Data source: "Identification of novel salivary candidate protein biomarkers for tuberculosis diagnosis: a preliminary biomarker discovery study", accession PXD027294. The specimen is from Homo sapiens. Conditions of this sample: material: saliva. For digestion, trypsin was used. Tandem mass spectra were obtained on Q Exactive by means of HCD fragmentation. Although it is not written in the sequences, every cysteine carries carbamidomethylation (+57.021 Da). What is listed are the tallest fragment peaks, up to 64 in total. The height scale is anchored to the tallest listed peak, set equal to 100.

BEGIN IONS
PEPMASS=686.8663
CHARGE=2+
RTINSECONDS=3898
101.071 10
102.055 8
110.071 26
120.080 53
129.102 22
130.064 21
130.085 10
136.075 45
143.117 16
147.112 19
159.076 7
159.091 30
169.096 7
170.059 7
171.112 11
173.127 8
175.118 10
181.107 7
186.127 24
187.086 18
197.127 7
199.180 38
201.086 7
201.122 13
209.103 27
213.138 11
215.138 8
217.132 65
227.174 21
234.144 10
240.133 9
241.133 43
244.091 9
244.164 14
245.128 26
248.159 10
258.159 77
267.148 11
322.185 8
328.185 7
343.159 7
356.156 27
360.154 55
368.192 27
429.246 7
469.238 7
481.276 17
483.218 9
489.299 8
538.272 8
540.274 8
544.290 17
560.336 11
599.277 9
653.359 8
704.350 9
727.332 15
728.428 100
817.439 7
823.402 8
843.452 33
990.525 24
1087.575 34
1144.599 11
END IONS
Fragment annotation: y1 (147.112) | y2 (248.159) | y4 (489.299) | y5 (560.336) | y7 (728.428) | y8 (843.452) | y9 (990.525) | y10 (1087.575) | y10(2+) (544.290) | y1-18 (129.102) | y1-17 (130.085) | a2 (258.159) | PAA internal (240.133) | PFD internal (360.154) | PAAQ internal (368.192) | PAAQI internal (481.276) | PFDPAA internal (599.277) | Q immonium (101.071) | F immonium (120.080) | W immonium (159.091)
Suggested sequence: WVPFDPAAQITK
Assignment confidence: high, 99%
Next best: -
Modifications: none | Formula: C66H97N15O17 | Calculated mass: 1371.7187 Da | Mass error: -0.5 ppm | Share of listed intensity explained: 46% | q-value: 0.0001 | Protein match: Zinc-alpha-2-glycoprotein (AZGP1, P25311) | Position in protein: 154-165 | Taxon: Homo sapiens | Order taken from the database: W1-V2, P6-A7, Q9-I10